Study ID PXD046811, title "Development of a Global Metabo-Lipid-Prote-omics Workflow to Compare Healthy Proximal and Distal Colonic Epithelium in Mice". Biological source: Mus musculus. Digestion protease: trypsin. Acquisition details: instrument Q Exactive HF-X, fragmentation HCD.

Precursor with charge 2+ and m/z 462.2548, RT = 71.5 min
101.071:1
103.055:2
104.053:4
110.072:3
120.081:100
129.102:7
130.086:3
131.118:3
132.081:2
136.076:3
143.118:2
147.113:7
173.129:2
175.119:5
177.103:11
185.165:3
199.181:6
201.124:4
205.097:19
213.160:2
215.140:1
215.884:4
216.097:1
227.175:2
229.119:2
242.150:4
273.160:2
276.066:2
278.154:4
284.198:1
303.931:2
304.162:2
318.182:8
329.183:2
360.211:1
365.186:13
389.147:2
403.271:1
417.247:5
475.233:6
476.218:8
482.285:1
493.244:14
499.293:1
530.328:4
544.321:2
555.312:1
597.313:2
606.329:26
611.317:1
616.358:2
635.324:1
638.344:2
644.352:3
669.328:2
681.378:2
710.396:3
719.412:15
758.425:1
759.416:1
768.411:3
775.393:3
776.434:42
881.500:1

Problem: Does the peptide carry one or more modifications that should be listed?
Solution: None to report.

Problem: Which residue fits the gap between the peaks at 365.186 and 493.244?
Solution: The step is 128.058; glutamine (Q) has residue mass 128.059 and matches it.

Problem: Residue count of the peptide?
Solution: 8 residues in total.

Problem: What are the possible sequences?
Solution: FGLIQSMK
Confidence: 99%

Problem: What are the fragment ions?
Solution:
147.113 → y(1)+
278.154 → y(2)+
365.186 → y(3)+
493.244 → y(4)+
606.329 → y(5)+
719.412 → y(6)+
360.211 → y(6)++
776.434 → y(7)+
205.097 → b(2)+
318.182 → b(3)+
129.102 → y(1)-H2O+
130.086 → y(1)-NH3+
475.233 → y(4)-H2O+
476.218 → y(4)-NH3+
758.425 → y(7)-H2O+
177.103 → a(2)+
199.181 → internal LI-CO
216.097 → internal QS
227.175 → internal LI
242.150 → internal IQ
284.198 → internal GLI
329.183 → internal IQS
101.071 → imm(Q)
104.053 → imm(M)
120.081 → imm(F)
Likely also present: LC(+57.02)DLLSHLQQR [z=3] - y(1)+ 175.119, b(3)+ 389.147, y(4)+ 544.321, y(5)+ 681.378, y(6)+ 768.411, y(7)+ 881.500